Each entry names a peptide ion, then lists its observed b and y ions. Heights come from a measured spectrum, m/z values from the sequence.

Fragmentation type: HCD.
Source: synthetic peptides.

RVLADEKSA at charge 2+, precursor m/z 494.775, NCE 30
177.087 38 y2
256.177 3 b2
305.182 8 y3
369.261 11 b3
406.735 8 b7²⁺
434.225 18 y4
440.298 12 b4
450.251 65 b8²⁺
555.325 92 b5
684.367 100 b6
733.373 3 y7
812.462 51 b7

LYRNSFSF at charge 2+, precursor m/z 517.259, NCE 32
166.086 100 y1
253.118 57 y2
277.155 4 b2
433.256 7 b3
547.299 5 b4
634.331 28 b5
757.363 13 y6
781.399 49 b6
868.431 39 b7
920.426 15 y7

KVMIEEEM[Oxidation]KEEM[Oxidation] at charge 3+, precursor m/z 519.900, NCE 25
166.053 100 y1
228.171 6 b2
295.096 8 y2
301.173 5 b5²⁺
350.138 12 y5²⁺
359.211 23 b3
365.694 3 b6²⁺
414.659 12 y6²⁺
424.138 2 y3
430.215 4 b7²⁺
472.295 45 b4
479.181 6 y7²⁺
503.733 5 b8²⁺
543.702 6 y8²⁺
552.233 25 y4
567.780 4 b9²⁺
600.244 6 y9²⁺
601.338 33 b5
632.302 14 b10²⁺
696.823 51 b11²⁺
699.269 37 y5
730.380 28 b6
828.311 13 y6
859.423 8 b7
957.354 6 y7
1006.458 3 b8

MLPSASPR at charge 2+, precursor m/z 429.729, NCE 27
245.132 8 b2
307.666 100 y6²⁺
359.204 2 y3
364.208 1 y7²⁺
429.217 2 b4
430.241 11 y4
517.273 20 y5
614.326 66 y6
727.410 2 y7

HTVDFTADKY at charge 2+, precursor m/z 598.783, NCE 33
182.081 28 y1
239.114 100 b2
310.176 65 y2
338.182 15 b3
351.166 3 b6²⁺
425.203 24 y3
453.209 39 b4
496.240 14 y4
508.246 19 b9²⁺
597.288 12 y5
600.278 33 b5
701.325 21 b6
744.356 24 y6
772.362 25 b7
859.383 14 y7
887.389 66 b8
958.452 26 y8
1015.484 5 b9
1059.499 29 y9

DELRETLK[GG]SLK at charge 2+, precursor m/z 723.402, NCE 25
147.113 21 y1
245.077 5 b2
260.197 14 y2
347.229 26 y3
514.262 4 b4
550.291 6 b8²⁺
589.367 5 y4
593.807 7 b9²⁺
601.367 100 y9²⁺
650.349 21 b10²⁺
665.888 78 y10²⁺
857.436 24 b7
1099.574 28 b8
1186.606 10 b9
1299.690 29 b10

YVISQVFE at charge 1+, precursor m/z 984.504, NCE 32
148.060 2 y1
263.139 100 b2
295.129 24 y2
376.223 30 b3
394.197 4 y3
463.255 15 b4
522.256 4 y4
591.314 25 b5
609.288 2 y5
690.382 17 b6

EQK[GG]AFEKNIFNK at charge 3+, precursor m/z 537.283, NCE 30
147.113 52 y1
258.108 10 b2
261.156 67 y2
318.179 7 y5²⁺
382.227 26 y6²⁺
408.224 73 y3
446.748 14 y7²⁺
500.246 11 b3
520.282 61 y8²⁺
521.308 38 y4
555.801 100 y9²⁺
635.351 88 y5
675.346 9 b10²⁺
676.870 81 y10²⁺
740.899 13 y11²⁺
763.446 36 y6
847.394 4 b6
892.489 21 y7
1039.557 17 y8
1110.594 10 y9

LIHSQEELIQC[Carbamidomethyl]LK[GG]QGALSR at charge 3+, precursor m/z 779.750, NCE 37
175.119 34 y1
227.175 6 b2
262.151 23 y2
364.234 41 b3
375.235 17 y3
419.209 8 b7²⁺
437.249 7 y7²⁺
446.272 16 y4
451.266 10 b4
475.751 5 b8²⁺
503.294 88 y5
579.325 12 b5
596.322 8 b10²⁺
631.352 93 y6
708.367 26 b6
837.410 100 b7
873.490 78 y7
950.494 67 b8
986.574 37 y8
1063.578 21 b9
1146.605 56 y9
1191.637 4 b10
1274.663 37 y10
1387.747 8 y11

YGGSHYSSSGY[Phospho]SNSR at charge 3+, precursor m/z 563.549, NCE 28
175.119 3 y1
221.092 8 b2
262.151 3 y2
333.138 2 b6²⁺
376.194 7 y3
382.142 16 y6²⁺
425.658 11 y7²⁺
463.226 24 y4
502.204 14 b5
662.751 6 y11²⁺
665.268 3 b6
706.256 19 y5
734.778 15 y13²⁺
763.277 100 y6
839.332 3 b8
850.309 15 y7
926.364 2 b9
937.341 12 y8
983.385 6 b10
1024.373 14 y9
1187.437 9 y10